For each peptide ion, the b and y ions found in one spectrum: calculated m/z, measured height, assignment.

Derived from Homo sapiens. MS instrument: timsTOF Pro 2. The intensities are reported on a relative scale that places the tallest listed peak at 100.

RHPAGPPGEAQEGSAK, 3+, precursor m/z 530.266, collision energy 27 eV
1295.623 : 5 y14+
1127.533 : 53 y12+
1070.511 : 40 y11+
973.458 : 30 y10+
899.448 : 35 b9+
876.406 : 26 y9+
819.384 : 37 y8+
770.406 : 10 b8+
690.342 : 34 y7+
648.315 : 48 y14++
619.305 : 27 y6+
616.331 : 24 b6+
564.270 : 10 y12++
535.759 : 39 y11++
519.279 : 70 b5+
491.246 : 5 y5+
485.746 : 70 b10++
462.257 : 100 b4+
391.220 : 34 b3+
362.203 : 41 y4+
357.196 : 39 b7++
308.669 : 59 b6++
305.182 : 47 y3+
294.167 : 37 b2+

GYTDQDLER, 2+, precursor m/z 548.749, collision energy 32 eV
876.406 : 100 y7+
775.358 : 97 y6+
660.331 : 56 y5+
532.273 : 87 y4+
437.167 : 77 b4+
417.246 : 92 y3+

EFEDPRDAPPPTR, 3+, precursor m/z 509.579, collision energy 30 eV
960.406 : 13 b8+
753.389 : 8 y7+
699.344 : 18 y12++
638.362 : 9 y6+
625.810 : 12 y11++
567.325 : 33 y5+
561.289 : 13 y10++
521.188 : 9 b4+
503.775 : 100 y9++
470.272 : 35 y4+
455.249 : 18 y8++
373.219 : 17 y3+
284.166 : 30 y5++
277.118 : 18 b2+
276.167 : 18 y2+

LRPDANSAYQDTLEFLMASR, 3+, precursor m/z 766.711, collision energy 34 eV
1310.641 : 39 y11+
1231.570 : 41 b11+
1182.582 : 16 y10+
1116.543 : 32 b10+
1067.555 : 24 y9+
1062.507 : 30 b19++
1014.970 : 75 y18++
988.485 : 39 b9+
966.508 : 46 y8+
917.952 : 100 b16++
861.410 : 41 b15++
853.424 : 33 y7+
825.421 : 27 b8+
754.384 : 54 b7+
737.356 : 54 y12++
724.381 : 63 y6+
667.352 : 30 b6+
666.813 : 71 b12++
655.824 : 76 y11++
616.289 : 45 b11++
577.313 : 57 y5+
558.775 : 94 b10++
483.758 : 71 y8++
464.229 : 31 y4+
413.214 : 55 b8++
270.192 : 70 b2+

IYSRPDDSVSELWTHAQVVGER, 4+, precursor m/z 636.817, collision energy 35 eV
1511.760 : 92 y13+
1182.601 : 56 y10+
996.522 : 44 y9+
964.461 : 97 y17++
934.427 : 80 b8+
895.474 : 64 y8+
847.394 : 86 b7+
758.416 : 79 y7+
756.384 : 100 y13++
687.378 : 22 y6+
559.320 : 58 y5+

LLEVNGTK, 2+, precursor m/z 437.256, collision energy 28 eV
760.420 : 30 y7+
647.336 : 100 y6+
518.293 : 26 y5+
419.225 : 18 y4+
356.218 : 21 b3+
227.175 : 28 b2+

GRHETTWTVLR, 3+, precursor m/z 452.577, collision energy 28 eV
969.454 : 13 b8+
876.494 : 25 y7+
868.406 : 22 b7+
775.446 : 25 y6+
682.327 : 47 b6+
674.398 : 81 y5+
581.279 : 25 b5+
488.319 : 100 y4+
480.231 : 22 b4+
387.271 : 82 y3+
351.189 : 49 b3+
341.667 : 37 b6++
291.143 : 47 b5++
288.203 : 50 y2+
240.619 : 50 b4++

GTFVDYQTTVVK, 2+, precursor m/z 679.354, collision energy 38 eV
1199.631 : 35 y10+
1052.562 : 66 y9+
953.494 : 75 y8+
838.467 : 50 y7+
811.362 : 31 b7+
683.304 : 28 b6+
675.404 : 49 y6+
547.345 : 78 y5+
520.240 : 36 b5+
446.297 : 30 y4+
405.213 : 100 b4+
345.250 : 43 y3+
246.181 : 32 y2+

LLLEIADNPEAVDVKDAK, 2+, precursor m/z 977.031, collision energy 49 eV
1371.675 : 74 y13+
1185.611 : 81 y11+
1108.589 : 58 b10+
1071.568 : 43 y10+
979.546 : 70 b9+
974.515 : 88 y9+
882.493 : 100 b8+
845.473 : 48 y8+
774.436 : 51 y7+
461.272 : 84 y4+